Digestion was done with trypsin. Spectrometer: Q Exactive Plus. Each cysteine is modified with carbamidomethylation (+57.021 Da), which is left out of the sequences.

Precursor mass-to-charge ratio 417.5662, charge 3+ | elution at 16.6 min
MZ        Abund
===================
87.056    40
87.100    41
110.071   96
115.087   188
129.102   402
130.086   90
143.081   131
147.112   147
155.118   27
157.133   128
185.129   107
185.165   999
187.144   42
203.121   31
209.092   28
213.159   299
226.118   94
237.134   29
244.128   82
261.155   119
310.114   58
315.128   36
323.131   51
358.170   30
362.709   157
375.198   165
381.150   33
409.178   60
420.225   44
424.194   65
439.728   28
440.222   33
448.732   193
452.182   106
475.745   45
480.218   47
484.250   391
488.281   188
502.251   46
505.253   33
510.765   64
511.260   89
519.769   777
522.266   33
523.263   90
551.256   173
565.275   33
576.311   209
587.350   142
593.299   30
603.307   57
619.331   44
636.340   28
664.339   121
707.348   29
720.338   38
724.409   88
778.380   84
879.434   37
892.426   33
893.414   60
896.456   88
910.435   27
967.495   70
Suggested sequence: VLAAGDHVINNK
Confidence: 99%
Alternatives: none in contention
Chemical formula: C54H91N17O17
Explained intensity: 80%
Neutral mass: 1249.677 Da
Identified fragments: {"y1": 147.112, "y2": 261.155, "y3": 375.198, "y4": 488.281, "y5": 587.350, "y6": 724.409, "y6²⁺": 362.709, "y7²⁺": 420.225, "y8": 896.456, "y8²⁺": 448.732, "y9": 967.495, "y9²⁺": 484.250, "y10²⁺": 519.769, "y11²⁺": 576.311, "b2": 213.159, "b7": 664.339, "y1-H2O": 129.102, "y1-NH3": 130.086, "y2-NH3": 244.128, "y3-NH3": 358.170, "y8-NH3": 879.434, "y8-H2O²⁺": 439.728, "y8-NH3²⁺": 440.222, "y10-H2O²⁺": 510.765, "y10-NH3²⁺": 511.260, "a2": 185.165, "AA-CO internal": 115.087, "AA internal": 143.081, "LA-CO internal": 157.133, "LA internal": 185.129, "HV internal": 237.134, "GDH internal": 310.114, "AAGD internal": 315.128, "AGDH internal": 381.150, "imm(N)": 87.056, "imm(H)": 110.071}